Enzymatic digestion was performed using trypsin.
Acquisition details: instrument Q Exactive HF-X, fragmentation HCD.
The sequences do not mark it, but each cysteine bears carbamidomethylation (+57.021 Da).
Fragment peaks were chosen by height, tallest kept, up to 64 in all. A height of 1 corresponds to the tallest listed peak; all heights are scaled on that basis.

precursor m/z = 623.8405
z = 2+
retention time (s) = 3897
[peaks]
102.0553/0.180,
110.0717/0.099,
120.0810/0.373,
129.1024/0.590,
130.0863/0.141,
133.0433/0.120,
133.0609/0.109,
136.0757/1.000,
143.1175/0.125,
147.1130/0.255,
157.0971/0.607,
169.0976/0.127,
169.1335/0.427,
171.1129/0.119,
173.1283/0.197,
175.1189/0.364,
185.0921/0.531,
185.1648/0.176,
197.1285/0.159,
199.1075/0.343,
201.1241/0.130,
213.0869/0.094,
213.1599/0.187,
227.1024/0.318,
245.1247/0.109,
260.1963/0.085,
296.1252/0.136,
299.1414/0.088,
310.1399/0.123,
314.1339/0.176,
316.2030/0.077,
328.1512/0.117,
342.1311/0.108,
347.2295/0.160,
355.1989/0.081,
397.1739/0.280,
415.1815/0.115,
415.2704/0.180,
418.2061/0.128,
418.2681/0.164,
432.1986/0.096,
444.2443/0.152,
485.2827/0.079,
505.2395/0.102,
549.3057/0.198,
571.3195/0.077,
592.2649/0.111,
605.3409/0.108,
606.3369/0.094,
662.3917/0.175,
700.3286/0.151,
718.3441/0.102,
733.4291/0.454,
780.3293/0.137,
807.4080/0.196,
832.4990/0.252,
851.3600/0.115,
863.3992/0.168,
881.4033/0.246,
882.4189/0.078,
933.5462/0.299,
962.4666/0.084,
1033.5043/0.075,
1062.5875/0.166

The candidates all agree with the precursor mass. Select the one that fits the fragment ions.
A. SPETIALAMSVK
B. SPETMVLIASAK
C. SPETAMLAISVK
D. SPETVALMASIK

D fits best.

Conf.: high
Annotated peaks:
- immonium E, 102.0553
- y1-H2O+, 129.1024
- y1-NH3+, 130.0863
- y1+, 147.1130
- a2+, 157.0971
- b2+, 185.0921
- y2+, 260.1963
- b3-H2O+, 296.1252
- int. PET-H2O, 310.1399
- b3+, 314.1339
- int. PET, 328.1512
- y3+, 347.2295
- b4-H2O+, 397.1739
- b4+, 415.1815
- y4+, 418.2681
- y5+, 549.3057
- y11-H2O++, 571.3195
- y6+, 662.3917
- y7+, 733.4291
- y8+, 832.4990
- y9+, 933.5462
- y10+, 1062.5875